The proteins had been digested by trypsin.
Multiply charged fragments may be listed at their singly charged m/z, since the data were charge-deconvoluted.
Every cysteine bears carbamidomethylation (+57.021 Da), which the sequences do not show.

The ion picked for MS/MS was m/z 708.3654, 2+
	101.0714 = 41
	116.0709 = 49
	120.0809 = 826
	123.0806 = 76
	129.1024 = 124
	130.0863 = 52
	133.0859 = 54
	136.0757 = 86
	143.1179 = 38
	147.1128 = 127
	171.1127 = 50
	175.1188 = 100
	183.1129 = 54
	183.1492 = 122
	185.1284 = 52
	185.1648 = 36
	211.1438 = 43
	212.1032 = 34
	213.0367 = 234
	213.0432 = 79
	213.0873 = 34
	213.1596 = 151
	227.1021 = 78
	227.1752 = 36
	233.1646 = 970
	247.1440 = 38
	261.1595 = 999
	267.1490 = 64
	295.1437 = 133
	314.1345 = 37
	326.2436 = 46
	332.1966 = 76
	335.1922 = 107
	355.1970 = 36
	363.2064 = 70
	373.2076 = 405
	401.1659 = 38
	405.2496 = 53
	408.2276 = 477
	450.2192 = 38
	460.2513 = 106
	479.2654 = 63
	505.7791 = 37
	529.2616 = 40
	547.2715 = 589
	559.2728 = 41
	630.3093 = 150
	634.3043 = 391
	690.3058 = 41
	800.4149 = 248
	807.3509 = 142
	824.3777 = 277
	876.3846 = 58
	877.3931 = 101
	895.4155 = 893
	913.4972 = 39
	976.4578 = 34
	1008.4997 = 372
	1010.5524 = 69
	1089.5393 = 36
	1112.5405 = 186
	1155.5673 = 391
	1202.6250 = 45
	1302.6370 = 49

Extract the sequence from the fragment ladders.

Neutral precursor mass: 1414.716 Da, from m/z 708.3654 at charge 2+.

y series, reading in from the C-terminus, initial value water plus a proton (19.018):
y1 147.1128: +128.0950 = K
y3 335.1922: +188.0794 = a gap, perhaps G + M, or S + T
y4 450.2192: +115.0270 = D
y5 547.2715: +97.0523 = P
y6 634.3043: +87.0328 = S
y7 824.3777: +190.0734 = W(+3.99)
y8 895.4155: +71.0378 = A
y9 1008.4997: +113.0842 = L/I
y10 1155.5673: +147.0676 = F
y11 1302.6370: +147.0697 = F
From the last y ion up to MH+: 113.09 = L/I

The b ions, taken from the N-terminus, build up from a proton (1.007):
b2 261.1595: +260.1522 = a gap, perhaps F + L/I
b3 408.2276: +147.0681 = F

The steps fix LFFLAW(+3.99)SPD[188.0794 Da]K, where a mass stands for residues that they leave open. Read L as L or I.

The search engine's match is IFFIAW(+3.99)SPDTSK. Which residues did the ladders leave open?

TS weighs 188.080, for the gap of 188.0794.
Its calculated mass is 1414.713 Da, and the precursor gives 1414.716.

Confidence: 90%
Labelled peaks: F immonium at 120.0809 | y1-H2O at 129.1024 | y1-NH3 at 130.0863 | y1 at 147.1128 | int(IA) at 185.1284 | int(PD) at 213.0873 | a2 at 233.1646 | b2 at 261.1595 | int(FF-CO) at 267.1490 | int(FF) at 295.1437 | int(PDT) at 314.1345 | int(FIA) at 332.1966 | y3 at 335.1922 | int(SPDT) at 401.1659 | b3 at 408.2276 | y4 at 450.2192 | int(FFIA) at 479.2654 | y5-H2O at 529.2616 | y5 at 547.2715 | y6 at 634.3043 | y7-NH3 at 807.3509 | y7 at 824.3777 | y8 at 895.4155 | y9 at 1008.4997 | y10 at 1155.5673 | y11 at 1302.6370